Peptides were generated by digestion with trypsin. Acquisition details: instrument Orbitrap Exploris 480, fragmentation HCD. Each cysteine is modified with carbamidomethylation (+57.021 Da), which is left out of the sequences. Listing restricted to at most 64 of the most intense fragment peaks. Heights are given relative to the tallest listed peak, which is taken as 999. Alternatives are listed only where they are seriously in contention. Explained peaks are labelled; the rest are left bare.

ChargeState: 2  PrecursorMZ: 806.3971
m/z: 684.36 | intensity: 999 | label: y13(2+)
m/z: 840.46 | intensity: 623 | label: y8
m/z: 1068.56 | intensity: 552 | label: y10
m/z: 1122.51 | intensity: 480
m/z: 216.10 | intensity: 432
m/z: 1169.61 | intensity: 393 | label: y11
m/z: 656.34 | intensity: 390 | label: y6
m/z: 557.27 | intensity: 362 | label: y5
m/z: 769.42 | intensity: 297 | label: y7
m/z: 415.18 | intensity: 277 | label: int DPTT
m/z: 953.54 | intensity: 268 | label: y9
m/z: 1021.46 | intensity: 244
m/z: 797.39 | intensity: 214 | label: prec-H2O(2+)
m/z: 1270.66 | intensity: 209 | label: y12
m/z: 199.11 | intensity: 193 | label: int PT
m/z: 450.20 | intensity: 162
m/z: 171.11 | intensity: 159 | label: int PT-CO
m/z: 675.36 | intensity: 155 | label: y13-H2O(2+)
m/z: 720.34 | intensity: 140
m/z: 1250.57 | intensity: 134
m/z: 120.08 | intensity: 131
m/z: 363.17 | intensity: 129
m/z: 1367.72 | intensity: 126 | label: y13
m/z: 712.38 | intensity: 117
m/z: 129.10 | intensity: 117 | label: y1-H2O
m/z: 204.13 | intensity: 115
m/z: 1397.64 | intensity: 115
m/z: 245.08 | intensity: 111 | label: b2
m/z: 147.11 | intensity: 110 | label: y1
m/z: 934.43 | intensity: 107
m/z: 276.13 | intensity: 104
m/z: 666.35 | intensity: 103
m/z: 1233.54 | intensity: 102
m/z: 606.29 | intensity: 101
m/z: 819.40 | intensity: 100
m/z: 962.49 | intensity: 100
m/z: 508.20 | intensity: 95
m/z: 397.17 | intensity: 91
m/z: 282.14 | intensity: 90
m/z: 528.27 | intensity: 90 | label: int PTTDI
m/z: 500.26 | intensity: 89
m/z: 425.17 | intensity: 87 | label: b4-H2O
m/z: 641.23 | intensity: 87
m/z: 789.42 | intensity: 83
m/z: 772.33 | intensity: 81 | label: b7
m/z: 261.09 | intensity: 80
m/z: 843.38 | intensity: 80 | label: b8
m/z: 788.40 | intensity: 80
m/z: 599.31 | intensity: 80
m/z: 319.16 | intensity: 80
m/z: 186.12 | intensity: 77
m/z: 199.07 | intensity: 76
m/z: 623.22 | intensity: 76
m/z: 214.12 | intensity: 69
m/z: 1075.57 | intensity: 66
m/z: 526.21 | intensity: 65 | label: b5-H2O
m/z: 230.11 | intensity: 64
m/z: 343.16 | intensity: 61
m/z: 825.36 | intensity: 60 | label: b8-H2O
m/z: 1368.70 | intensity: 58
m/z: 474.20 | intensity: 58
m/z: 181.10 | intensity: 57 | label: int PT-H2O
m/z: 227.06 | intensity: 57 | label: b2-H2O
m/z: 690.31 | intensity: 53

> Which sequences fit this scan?
EDPTTDIAIVGHTDK
Confidence: almost certain, 99%
Looks chimeric with: TNFQTSDVNGVMDGK, 2+, precursor 806.86. Ions: 204.13 -> y2; 216.10 -> b2; 319.16 -> y3; 450.20 -> y4; 606.29 -> y6; 720.34 -> y7; 819.40 -> y8; 934.43 -> y9; 1021.46 -> y10; 1122.51 -> y11; 1250.57 -> y12; 1397.64 -> y13